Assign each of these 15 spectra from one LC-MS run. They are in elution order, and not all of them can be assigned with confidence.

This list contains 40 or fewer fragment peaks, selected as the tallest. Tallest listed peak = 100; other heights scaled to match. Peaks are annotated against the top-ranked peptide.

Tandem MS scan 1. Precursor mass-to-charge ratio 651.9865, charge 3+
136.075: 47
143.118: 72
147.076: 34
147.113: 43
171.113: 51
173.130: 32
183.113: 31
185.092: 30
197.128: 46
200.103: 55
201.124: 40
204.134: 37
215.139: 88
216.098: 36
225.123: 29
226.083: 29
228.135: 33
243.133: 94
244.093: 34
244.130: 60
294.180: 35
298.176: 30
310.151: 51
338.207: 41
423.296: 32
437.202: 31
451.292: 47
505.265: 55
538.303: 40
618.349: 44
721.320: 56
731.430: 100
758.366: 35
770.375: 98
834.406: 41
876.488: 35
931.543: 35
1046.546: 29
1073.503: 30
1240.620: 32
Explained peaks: 147.113 y1+ | 1046.546 y9+ | 1240.620 y11+ | 770.375 y14++ | 171.113 b2+ | 143.118 a2+
Proposed peptide: VANEPAMGHSDLDELNLK as its M+1 isotope, 80%

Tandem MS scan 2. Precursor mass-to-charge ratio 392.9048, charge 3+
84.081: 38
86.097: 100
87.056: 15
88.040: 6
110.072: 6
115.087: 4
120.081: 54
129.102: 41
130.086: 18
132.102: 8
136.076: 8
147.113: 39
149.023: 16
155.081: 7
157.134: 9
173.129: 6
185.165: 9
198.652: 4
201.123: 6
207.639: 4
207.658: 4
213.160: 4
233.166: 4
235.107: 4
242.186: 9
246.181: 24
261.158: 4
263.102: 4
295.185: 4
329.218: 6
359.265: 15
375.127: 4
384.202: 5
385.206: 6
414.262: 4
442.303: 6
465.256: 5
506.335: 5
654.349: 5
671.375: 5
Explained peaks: 147.113 y1+ | 246.181 y2+ | 359.265 y3+ | 506.335 y4+ | 242.186 b2+ | 329.218 b3+ | 442.303 b4+ | 671.375 b6+ | 129.102 y1-H2O+ | 130.086 y1-NH3+ | 654.349 b6-NH3+ | 173.129 int LS-CO | 185.165 int IV-CO | 201.123 int LS | 213.160 int IV | 233.166 int FI-CO | 235.107 int DF-CO | 261.158 int FI | 263.102 int DF | 84.081 imm K-NH3 | 86.097 imm L/I | 87.056 imm N | 88.040 imm D | 120.081 imm F
Proposed peptide: KLSINDFIVK, 99%

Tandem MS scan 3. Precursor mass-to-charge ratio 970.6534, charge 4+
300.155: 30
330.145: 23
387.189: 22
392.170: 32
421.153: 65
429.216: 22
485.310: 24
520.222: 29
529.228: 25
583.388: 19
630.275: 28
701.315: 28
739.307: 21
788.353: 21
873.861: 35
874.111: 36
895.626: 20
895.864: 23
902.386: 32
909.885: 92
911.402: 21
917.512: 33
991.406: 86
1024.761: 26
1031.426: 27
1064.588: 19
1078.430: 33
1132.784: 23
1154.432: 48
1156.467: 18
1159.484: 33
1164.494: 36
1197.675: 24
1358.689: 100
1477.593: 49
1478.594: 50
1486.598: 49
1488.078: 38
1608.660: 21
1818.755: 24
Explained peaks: 392.170 y3+ | 529.228 y4+ | 630.275 y5+ | 701.315 y6+ | 788.353 y7+ | 902.386 y8+ | 1031.426 y9+ | 1159.484 y10+ | 1477.593 y13+ | 739.307 y13++ | 1608.660 y14+ | 1818.755 y16+ | 909.885 y16++ | 1486.598 y25++ | 991.406 y25+++ | 1164.494 y29+++ | 300.155 b3+ | 387.189 b4+ | 421.153 int PYC[Carbamidomethyl] | 520.222 int PYC[Carbamidomethyl]V | 1478.594 y13+ 13C
Proposed peptide: GIESPYC[Carbamidomethyl]VPNQC[Carbamidomethyl]HELC[Carbamidomethyl]DPLMGC[Carbamidomethyl]TQENSATHC[Carbamidomethyl]GR as its M+2 isotope, 85%

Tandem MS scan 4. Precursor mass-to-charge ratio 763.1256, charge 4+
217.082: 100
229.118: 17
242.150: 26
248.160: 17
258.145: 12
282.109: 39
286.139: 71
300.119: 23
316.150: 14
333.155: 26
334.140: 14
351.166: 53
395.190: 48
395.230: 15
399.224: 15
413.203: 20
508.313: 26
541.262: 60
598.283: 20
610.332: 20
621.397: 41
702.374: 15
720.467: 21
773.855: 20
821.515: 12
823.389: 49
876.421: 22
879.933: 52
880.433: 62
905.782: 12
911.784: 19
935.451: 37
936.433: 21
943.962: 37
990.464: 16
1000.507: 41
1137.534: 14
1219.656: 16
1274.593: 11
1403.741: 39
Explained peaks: 248.160 y2+ | 395.230 y3+ | 508.313 y4+ | 621.397 y5+ | 720.467 y6+ | 821.515 y7+ | 1219.656 y11+ | 610.332 y11++ | 1403.741 y13+ | 702.374 y13++ | 911.784 y24+++ | 217.082 b2+ | 316.150 b3+ | 282.109 int SPD-H2O | 300.119 int SPD
Proposed peptide: SEVEEEEEKEDALKPSPDADTVILFTK as its M+1 isotope, 90%

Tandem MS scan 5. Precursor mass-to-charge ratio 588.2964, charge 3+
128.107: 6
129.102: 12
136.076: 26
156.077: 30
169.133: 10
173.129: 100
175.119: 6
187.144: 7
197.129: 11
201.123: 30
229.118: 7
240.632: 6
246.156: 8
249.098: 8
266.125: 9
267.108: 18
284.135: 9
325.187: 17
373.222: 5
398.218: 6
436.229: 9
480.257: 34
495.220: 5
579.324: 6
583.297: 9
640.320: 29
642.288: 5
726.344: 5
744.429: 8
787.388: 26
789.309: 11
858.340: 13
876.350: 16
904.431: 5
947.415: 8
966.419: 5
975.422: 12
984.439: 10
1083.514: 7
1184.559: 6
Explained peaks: 156.077 y1+ | 284.135 y2+ | 480.257 y4+ | 240.632 y4++ | 579.324 y5+ | 201.123 b2+ | 1184.559 b10+ | 266.125 y2-H2O+ | 267.108 y2-NH3+ | 173.129 a2+ | 169.133 int VP-CO | 197.129 int VP | 229.118 int VE | 325.187 int PVQ | 398.218 int HFL | 495.220 int ELDH
Proposed peptide: TVELDHFLNDVPVQH, 90%

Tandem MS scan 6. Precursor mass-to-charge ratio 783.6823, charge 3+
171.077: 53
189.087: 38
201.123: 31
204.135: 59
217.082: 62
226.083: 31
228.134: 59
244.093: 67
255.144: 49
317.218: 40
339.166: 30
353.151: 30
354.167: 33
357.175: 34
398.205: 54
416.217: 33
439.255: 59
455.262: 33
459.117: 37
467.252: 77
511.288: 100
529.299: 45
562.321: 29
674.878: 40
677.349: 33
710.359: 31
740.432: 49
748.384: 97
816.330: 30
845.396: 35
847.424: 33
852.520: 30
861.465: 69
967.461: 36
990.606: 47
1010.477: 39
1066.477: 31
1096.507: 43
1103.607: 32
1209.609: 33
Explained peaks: 204.135 y2+ | 562.321 y5+ | 677.349 y6+ | 748.384 y7+ | 861.465 y8+ | 1103.607 y10+ | 1066.477 y18++ | 217.082 b2+ | 416.217 y4-H2O+ | 189.087 a2+
Proposed peptide: TDGDC[Carbamidomethyl]QEFYEELIADKTEGK as its M+1 isotope, 90%

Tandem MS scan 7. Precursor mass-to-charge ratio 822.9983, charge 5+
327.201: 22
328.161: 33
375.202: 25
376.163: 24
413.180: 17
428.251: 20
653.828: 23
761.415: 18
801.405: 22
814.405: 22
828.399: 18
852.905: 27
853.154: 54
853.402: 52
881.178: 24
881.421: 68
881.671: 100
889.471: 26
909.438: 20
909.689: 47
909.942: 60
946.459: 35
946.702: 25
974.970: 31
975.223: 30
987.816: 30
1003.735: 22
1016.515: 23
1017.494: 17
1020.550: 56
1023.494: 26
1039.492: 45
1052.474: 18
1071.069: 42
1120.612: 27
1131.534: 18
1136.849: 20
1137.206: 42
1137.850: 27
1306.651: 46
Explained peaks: 1039.492 y8+ | 1306.651 y11+ | 653.828 y11++ | 328.161 b3+ | 1017.494 b9+
Proposed peptide: VNNFLLSDNMPKDEHGN[Deamidated]KGFLC[Carbamidomethyl]GSKPGLPDC[Carbamidomethyl]YFLPK as its M+1 isotope, 35%; else VNNFLLSDNMPKDEHGNKGFLC[Carbamidomethyl]GSKPGLPDC[Carbamidomethyl]YFLPK as its M+2 isotope, 20%
A deamidated peptide is hard to tell from a heavier isotope of the unmodified one.

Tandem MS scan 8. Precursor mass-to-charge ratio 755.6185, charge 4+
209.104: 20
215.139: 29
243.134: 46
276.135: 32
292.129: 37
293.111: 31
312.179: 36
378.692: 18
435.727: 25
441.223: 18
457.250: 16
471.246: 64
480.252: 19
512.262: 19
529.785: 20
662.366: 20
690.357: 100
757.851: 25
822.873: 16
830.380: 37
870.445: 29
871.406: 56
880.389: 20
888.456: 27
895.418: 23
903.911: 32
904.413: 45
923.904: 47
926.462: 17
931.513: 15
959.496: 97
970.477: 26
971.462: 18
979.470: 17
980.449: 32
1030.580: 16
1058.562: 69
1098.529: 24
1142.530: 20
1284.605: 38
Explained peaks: 312.179 y2+ | 441.223 y3+ | 512.262 y4+ | 378.692 y6++ | 871.406 y7+ | 970.477 y8+ | 1098.529 y9+ | 1284.605 y11+ | 822.873 y14++ | 880.389 y15++ | 923.904 y16++ | 980.449 y17++ | 690.357 b6+ | 888.456 b8+ | 959.496 b9+ | 480.252 b9++ | 1058.562 b10+ | 529.785 b10++ | 870.445 b8-H2O+ | 435.727 b8-H2O++ | 471.246 b9-H2O++ | 662.366 a6+
Proposed peptide: RPTYTAPTAVLSDMTQGEQVDPFAEHR as its M+2 isotope, 99%

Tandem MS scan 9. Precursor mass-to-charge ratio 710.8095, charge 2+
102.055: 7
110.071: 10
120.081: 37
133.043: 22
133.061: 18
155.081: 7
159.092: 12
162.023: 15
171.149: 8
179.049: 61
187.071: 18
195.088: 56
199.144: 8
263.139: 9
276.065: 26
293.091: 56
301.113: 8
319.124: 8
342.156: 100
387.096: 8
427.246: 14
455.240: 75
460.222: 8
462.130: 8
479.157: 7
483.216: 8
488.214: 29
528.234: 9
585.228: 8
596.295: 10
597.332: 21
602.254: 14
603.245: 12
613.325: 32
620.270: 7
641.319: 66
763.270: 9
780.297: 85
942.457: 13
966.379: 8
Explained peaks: 179.049 y1+ | 293.091 y2+ | 479.157 y4+ | 780.297 y7+ | 966.379 y8+ | 195.088 b2+ | 342.156 b3+ | 455.240 b4+ | 641.319 b5+ | 942.457 b8+ | 276.065 y2-NH3+ | 462.130 y4-NH3+ | 763.270 y7-NH3+ | 427.246 a4+ | 613.325 a5+ | 155.081 int PG | 187.071 int GE | 301.113 int GEN | 488.214 int PGFGE | 602.254 int PGFGEN | 102.055 imm E | 110.071 imm H | 120.081 imm F | 133.043 imm C(cam) | 159.092 imm W
Proposed peptide: GHFLWPGFGENC[Carbamidomethyl], 99%

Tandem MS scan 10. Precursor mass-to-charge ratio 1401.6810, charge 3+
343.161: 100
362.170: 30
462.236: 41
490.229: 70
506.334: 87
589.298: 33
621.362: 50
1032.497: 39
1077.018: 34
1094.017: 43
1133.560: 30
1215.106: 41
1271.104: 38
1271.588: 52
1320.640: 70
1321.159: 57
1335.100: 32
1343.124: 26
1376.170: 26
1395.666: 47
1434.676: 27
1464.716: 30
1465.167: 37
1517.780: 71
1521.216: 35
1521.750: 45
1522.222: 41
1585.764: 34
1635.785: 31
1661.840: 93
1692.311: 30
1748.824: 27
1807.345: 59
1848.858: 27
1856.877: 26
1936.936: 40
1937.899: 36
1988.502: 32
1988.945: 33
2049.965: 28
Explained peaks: 506.334 y4+ | 621.362 y5+ | 1517.780 y13+ | 1661.840 y15+ | 2049.965 y18+ | 1094.017 y19++ | 1320.640 y23++ | 1464.716 y25++ | 1521.216 y26++ | 1585.764 y27++ | 1692.311 y29++ | 1807.345 y31++ | 1856.877 y32++ | 343.161 b3+ | 490.229 b4+ | 589.298 b5+ | 1032.497 b9+ | 1434.676 b12+ | 1077.018 b18++ | 1133.560 b19++ | 1271.104 b21++ | 1343.124 b23++ | 1848.858 b32++ | 1376.170 y24-NH3++ | 462.236 a4+ | 1395.666 p-NH3+++ | 362.170 int DFV
Proposed peptide: VQDFVTENVELC[Carbamidomethyl]QPDKIHIC[Carbamidomethyl]DGSPEENQSLVDFLVK as its M+1 isotope, 90%

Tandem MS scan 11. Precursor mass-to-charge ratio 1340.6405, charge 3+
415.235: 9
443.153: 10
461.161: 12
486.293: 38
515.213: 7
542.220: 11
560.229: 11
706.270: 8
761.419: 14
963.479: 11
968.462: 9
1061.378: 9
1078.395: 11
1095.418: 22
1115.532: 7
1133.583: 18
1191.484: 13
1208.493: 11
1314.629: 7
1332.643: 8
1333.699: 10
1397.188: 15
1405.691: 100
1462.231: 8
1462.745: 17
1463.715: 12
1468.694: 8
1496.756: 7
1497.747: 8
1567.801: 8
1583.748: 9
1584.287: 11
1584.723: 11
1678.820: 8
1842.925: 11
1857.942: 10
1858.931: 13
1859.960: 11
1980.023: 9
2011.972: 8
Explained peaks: 486.293 y4+ | 761.419 y6+ | 963.479 y8+ | 1133.583 y10+ | 1333.699 y12+ | 1496.756 y13+ | 1567.801 y14+ | 1842.925 y16+ | 1405.691 y25++ | 1462.231 y26++ | 461.161 b5+ | 560.229 b6+ | 1095.418 b10+ | 1208.493 b11+ | 1678.820 y15-NH3+ | 1397.188 y25-NH3++ | 443.153 b5-H2O+ | 542.220 b6-H2O+ | 706.270 b7-NH3+ | 1078.395 b10-NH3+ | 1191.484 b11-NH3+ | 1462.745 y26++ 13C | 1497.747 y13+ 13C
Proposed peptide: SGNSDVYENEIPGGQYTNLHFQAYSLGLSDQFPEIK as its M+2 isotope, 90%

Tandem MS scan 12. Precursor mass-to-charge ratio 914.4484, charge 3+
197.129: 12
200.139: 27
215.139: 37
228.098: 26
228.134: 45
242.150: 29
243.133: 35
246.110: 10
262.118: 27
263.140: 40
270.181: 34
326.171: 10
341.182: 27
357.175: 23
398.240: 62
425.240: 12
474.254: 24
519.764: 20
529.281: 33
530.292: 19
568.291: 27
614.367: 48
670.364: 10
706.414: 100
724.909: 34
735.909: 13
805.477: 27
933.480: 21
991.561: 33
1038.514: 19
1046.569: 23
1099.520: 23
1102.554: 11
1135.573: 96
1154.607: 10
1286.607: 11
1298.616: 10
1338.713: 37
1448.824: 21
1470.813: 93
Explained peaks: 706.414 y6+ | 805.477 y7+ | 991.561 y8+ | 1154.607 y9+ | 1338.713 y11+ | 228.134 b2+ | 357.175 b3+ | 1286.607 b11+ | 200.139 a2+ | 326.171 int IDP
Proposed peptide: NLESVQQEMNIDPSYWVPVTYVK as its M+2 isotope, 60%; else NLESVQQEMN[Deamidated]IDPSYWVPVTYVK as its M+1 isotope, 20%
A deamidated peptide is hard to tell from a heavier isotope of the unmodified one.

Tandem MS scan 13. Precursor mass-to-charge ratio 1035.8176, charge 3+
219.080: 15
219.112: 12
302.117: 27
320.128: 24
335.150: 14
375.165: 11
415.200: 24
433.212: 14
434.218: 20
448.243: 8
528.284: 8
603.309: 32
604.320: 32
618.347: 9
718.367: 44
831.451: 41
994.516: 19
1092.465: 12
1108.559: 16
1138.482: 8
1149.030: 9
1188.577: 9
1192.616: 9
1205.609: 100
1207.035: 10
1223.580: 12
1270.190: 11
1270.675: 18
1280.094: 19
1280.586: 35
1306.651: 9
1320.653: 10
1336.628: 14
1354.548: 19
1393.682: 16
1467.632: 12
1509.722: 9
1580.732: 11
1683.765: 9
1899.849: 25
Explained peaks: 335.150 y2+ | 434.218 y3+ | 604.320 y5+ | 718.367 y6+ | 831.451 y7+ | 994.516 y8+ | 1108.559 y9+ | 1205.609 y10+ | 603.309 y10++ | 1149.030 y19++ | 1280.094 y21++ | 1336.628 y22++ | 219.080 b2+ | 320.128 b3+ | 433.212 b4+ | 1192.616 b10+ | 1306.651 b11+ | 1683.765 b14+ | 1899.849 b16+ | 1188.577 y10-NH3+ | 302.117 b3-H2O+ | 415.200 b4-H2O+ | 528.284 b5-H2O+ | 375.165 int PNY | 1280.586 y21++ 13C
Proposed peptide: SMTLLFDDRINFDDTDPNYLNGLVC[Carbamidomethyl]R as its M+1 isotope, 90%

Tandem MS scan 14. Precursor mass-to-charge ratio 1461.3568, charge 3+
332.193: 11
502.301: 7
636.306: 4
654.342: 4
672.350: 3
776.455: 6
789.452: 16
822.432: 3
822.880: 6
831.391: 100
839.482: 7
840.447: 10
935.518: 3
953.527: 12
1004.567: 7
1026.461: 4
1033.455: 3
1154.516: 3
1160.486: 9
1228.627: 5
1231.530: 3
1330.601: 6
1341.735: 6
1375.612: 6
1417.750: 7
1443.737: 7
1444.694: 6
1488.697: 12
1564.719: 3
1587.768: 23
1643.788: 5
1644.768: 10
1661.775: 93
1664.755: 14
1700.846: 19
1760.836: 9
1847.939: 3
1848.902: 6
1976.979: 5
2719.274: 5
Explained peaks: 332.193 y3+ | 502.301 y5+ | 1026.461 y9+ | 1154.516 y10+ | 1564.719 y14+ | 1661.775 y15+ | 831.391 y15++ | 1760.836 y16+ | 1375.612 b12+ | 1488.697 b13+ | 1587.768 b14+ | 1700.846 b15+ | 1847.939 b16+ | 2719.274 b24+ | 1643.788 y15-H2O+ | 1644.768 y15-NH3+ | 822.880 y15-NH3++ | 636.306 int PPNQAQ
Proposed peptide: SPIYHLDGFNC[Carbamidomethyl]ALVIFQGDEDEVVPPNQAQMMFDAVNAK as its M+2 isotope, 90%

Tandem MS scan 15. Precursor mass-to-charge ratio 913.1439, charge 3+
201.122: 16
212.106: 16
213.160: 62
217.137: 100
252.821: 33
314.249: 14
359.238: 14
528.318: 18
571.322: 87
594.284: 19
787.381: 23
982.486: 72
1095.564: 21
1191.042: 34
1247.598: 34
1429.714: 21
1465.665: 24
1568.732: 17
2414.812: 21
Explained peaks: 594.284 y5+ | 982.486 y9+ | 1095.564 y10+ | 787.381 b8+ | 1429.714 b14+
Proposed peptide: VDVSESGLVIDTVDLVISSITFENGK as its M+1 isotope, 60%

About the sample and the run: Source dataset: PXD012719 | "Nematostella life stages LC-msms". The sample material stems from Nematostella vectensis. The enzyme used for digestion was trypsin. Instrument: Q Exactive (fragmentation by HCD).